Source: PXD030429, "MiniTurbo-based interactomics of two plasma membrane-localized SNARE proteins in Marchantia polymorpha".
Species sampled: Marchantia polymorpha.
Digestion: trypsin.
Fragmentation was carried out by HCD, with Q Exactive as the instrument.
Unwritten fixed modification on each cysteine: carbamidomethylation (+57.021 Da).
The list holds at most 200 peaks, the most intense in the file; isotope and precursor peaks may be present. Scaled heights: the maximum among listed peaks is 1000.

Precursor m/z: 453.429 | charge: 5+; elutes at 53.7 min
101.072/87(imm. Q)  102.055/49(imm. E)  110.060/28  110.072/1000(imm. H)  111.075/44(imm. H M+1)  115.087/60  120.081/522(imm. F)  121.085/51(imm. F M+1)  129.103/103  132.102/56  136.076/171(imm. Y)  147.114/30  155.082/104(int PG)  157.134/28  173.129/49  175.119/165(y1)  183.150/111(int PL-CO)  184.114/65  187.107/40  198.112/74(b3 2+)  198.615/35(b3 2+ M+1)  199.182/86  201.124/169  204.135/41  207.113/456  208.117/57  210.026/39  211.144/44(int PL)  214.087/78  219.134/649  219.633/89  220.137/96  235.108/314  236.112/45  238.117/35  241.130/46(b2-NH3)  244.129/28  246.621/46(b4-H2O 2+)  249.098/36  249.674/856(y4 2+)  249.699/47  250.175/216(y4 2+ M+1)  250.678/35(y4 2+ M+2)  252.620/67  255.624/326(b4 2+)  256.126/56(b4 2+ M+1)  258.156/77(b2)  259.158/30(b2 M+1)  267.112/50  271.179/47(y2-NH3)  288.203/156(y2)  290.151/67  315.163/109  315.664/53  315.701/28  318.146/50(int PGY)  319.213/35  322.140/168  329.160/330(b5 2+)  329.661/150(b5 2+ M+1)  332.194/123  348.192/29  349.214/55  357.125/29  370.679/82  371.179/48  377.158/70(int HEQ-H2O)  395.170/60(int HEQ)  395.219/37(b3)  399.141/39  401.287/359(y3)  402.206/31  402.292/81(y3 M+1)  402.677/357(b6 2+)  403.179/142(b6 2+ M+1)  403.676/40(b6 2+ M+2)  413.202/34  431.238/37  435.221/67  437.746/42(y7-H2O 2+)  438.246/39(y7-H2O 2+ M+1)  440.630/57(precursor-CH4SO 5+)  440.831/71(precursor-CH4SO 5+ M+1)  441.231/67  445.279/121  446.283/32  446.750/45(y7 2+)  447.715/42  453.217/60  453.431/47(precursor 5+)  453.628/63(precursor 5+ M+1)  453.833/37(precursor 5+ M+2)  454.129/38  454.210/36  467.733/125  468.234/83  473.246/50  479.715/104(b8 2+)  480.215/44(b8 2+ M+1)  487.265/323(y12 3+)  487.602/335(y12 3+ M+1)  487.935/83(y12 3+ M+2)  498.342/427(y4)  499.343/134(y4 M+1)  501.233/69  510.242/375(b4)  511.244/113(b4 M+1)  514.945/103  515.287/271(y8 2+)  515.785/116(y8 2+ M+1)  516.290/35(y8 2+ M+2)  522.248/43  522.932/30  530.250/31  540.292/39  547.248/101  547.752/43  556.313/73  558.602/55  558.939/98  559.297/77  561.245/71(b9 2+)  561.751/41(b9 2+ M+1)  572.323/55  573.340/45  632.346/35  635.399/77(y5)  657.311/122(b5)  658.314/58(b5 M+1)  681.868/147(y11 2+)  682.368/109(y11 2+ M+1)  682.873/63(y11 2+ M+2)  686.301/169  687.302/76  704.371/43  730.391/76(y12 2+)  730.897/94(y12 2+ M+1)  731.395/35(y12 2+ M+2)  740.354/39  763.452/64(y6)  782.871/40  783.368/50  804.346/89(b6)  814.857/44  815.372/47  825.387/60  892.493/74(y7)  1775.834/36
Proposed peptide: TRHDFM[Oxidation]PGYLHEQHPLLR, probability 0.99
Modifications: oxidation on M6 | Chemical formula: C101H151N31O27S | Intensity explained: 62% | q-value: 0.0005 | From protein: Chloride channel protein (Mp_3g25240, A0AAF6B4L8) | Position in protein: 775-792 | Order not shown by the fragments: T1-R2